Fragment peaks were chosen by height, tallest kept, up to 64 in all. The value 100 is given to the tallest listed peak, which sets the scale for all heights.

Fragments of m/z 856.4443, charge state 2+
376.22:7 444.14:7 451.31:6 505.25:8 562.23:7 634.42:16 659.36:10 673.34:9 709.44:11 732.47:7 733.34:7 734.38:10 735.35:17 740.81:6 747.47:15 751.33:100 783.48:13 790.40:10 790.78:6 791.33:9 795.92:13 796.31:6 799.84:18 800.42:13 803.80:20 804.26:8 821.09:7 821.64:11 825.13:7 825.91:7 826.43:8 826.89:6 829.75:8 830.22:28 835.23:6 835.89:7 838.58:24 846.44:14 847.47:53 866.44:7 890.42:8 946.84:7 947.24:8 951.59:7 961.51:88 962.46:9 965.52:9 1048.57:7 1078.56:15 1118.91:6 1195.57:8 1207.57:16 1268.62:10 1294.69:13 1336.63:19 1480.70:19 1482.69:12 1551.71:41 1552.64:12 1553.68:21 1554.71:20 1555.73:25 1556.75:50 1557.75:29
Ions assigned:
* 751.33 = y7
* 866.44 = y8
* 965.52 = y9
* 1078.56 = y10
* 1207.57 = y11
* 1336.63 = y12
* 376.22 = b1
* 505.25 = b2
* 634.42 = b3
* 747.47 = b4
* 846.44 = b5
* 961.51 = b6
* 1048.57 = b7
* 1195.57 = b8
* 1294.69 = b9
* 1480.70 = b11
* 733.34 = y7-H2O
* 734.38 = y7-NH3
* 847.47 = precursor-H2O++
* 962.46 = b6 isotope
Likeliest peptide: [+304.2071]-AEELVDSFVGEGR (99%)
PTMs: a TMTpro tag on the N-terminus | Molecular formula: C68[13C]7H119N17[15N]2O26 | Calculated mass: 1710.8749 Da | Precursor error: -0.5 ppm | Share of listed intensity explained: 44% | Backbone bonds with an ion: 10 of 12 | Source protein: Putative cytochrome P450 hydroxylase (KY5_6401, A0A291QI70) | Neutral mass: 1710.874 Da | Residues the ladder does not order: G10-E11, G12-R13

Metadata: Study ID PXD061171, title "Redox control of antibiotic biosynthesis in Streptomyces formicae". The analysed material came from Streptomyces formicae. Proteolytic enzyme: trypsin. The fragmentation method was CID, and the measurements were made on Orbitrap Eclipse. Expect fragment mass errors of up to 0.5 m/z.